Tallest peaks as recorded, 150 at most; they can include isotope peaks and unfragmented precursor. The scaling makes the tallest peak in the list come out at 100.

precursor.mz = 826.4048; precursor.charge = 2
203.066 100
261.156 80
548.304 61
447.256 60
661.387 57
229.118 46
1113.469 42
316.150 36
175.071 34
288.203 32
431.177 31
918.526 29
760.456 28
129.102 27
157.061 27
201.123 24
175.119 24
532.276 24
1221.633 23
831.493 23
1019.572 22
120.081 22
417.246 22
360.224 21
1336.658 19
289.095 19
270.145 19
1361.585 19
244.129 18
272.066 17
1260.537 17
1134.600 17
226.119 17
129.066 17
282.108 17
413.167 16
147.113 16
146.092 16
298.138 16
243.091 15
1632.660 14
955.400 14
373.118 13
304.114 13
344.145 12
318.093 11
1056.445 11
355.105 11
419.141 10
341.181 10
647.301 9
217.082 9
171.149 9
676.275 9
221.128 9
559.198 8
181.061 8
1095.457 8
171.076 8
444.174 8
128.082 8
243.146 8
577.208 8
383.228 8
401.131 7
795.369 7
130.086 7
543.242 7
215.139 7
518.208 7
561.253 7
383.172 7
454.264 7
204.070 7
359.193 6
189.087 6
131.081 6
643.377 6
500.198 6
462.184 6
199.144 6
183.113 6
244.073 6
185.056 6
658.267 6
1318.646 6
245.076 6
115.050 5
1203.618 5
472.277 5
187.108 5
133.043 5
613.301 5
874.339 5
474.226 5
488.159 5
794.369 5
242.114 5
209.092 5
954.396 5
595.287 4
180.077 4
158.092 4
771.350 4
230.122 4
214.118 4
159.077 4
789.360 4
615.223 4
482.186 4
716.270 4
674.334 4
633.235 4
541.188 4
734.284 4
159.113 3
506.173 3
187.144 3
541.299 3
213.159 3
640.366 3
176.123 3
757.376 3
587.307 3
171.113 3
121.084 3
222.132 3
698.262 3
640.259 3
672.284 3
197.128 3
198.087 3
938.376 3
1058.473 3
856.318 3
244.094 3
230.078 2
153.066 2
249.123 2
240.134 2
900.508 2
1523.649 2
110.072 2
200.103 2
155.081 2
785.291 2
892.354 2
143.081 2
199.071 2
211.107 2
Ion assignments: y1+ (147.11), y2+ (261.16), y3+ (360.22), y4+ (447.26), y5+ (548.30), y6+ (661.39), y7+ (760.46), y8+ (831.49), y9+ (918.53), y10+ (1019.57), y11+ (1134.60), y12+ (1221.63), y13+ (1336.66), b2+ (203.07), b3+ (316.15), b4+ (431.18), b5+ (518.21), b6+ (633.24), b7+ (734.28), b9+ (892.35), y1-H2O+ (129.10), y1-NH3+ (130.09), y2-H2O+ (243.15), y2-NH3+ (244.13), y6-H2O+ (643.38), y9-H2O+ (900.51), y12-H2O+ (1203.62), y13-H2O+ (1318.65), b2-H2O+ (185.06), b3-H2O+ (298.14), b4-H2O+ (413.17), b5-H2O+ (500.20), b6-H2O+ (615.22), b7-H2O+ (716.27), b9-H2O+ (874.34), a2+ (175.07), internal SA-CO (131.08), internal SA (159.08), internal SV-CO (159.11), internal TS-H2O (171.08), internal AV (171.11), internal SV (187.11), internal LT-CO (187.14), internal TS (189.09), internal LT-H2O (197.13), internal DT-H2O (199.07), internal DL-CO (201.12), internal VL (213.16), internal VN (214.12), internal LT (215.14), internal DT (217.08), internal DL (229.12), internal SDT (304.11), internal DSD (318.09), internal DLD (344.15), internal TSAV (359.19), internal DSDT (419.14), b2+ isotope (204.07), internal DL isotope (230.12)
Putative IDs:
- SDLDSDTSAVLTSVNK: 0.99
Elemental formula: C67H114N18O30; Calculated monoisotopic mass: 1650.7948 Da; Precursor mass error: +0.1 ppm; Measured neutral mass: 1650.795 Da; Residues whose order the peaks leave open: S1-D2

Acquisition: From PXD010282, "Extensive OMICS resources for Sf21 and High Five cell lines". The study covers Spodoptera frugiperda and Trichoplusia ni. The protease here was trypsin. Multiply charged fragments may be listed at their singly charged m/z, since the data were charge-deconvoluted.